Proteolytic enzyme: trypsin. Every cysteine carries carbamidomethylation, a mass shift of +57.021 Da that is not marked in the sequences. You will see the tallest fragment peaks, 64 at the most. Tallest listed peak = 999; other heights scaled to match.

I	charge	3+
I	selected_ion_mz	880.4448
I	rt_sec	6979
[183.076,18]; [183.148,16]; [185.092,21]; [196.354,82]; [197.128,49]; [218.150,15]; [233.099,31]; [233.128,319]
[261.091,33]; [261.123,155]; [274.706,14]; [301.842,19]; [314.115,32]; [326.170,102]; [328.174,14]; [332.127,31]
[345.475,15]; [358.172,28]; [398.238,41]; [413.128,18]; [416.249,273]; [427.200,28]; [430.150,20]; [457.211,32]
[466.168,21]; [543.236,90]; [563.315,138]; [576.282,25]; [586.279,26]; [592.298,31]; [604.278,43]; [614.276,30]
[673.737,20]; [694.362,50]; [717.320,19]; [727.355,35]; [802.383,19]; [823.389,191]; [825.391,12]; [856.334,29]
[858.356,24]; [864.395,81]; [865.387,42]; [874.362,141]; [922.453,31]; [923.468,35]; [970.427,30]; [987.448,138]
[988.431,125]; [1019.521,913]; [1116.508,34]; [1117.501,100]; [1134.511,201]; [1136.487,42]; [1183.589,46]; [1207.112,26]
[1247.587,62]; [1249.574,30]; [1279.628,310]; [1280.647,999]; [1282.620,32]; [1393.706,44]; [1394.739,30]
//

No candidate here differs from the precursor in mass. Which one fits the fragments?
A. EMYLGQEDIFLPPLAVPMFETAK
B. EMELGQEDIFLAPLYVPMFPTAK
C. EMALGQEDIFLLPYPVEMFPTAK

The answer is C, EMALGQEDIFLLPYPVEMFPTAK.

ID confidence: 99%
Peak labels: y2 = 218.150, y4 = 416.249, y5 = 563.315, y6 = 694.362, y7 = 823.389, y8 = 922.453, y9 = 1019.521, y11 = 1279.628, b2 = 261.091, b3 = 332.127, b8 = 874.362, b9 = 987.448, b10 = 1134.511, b11 = 1247.587, y4-18 = 398.238, b3-18 = 314.115, b4-18 = 427.200, b8-18 = 856.334, b9-17 = 970.427, b10-18 = 1116.508, b10-17 = 1117.501, a2 = 233.099, internal PV = 197.128, internal PY-28 = 233.128, internal PY = 261.123, internal PVE = 326.170, internal PVEM = 457.211, internal PVEMF = 604.278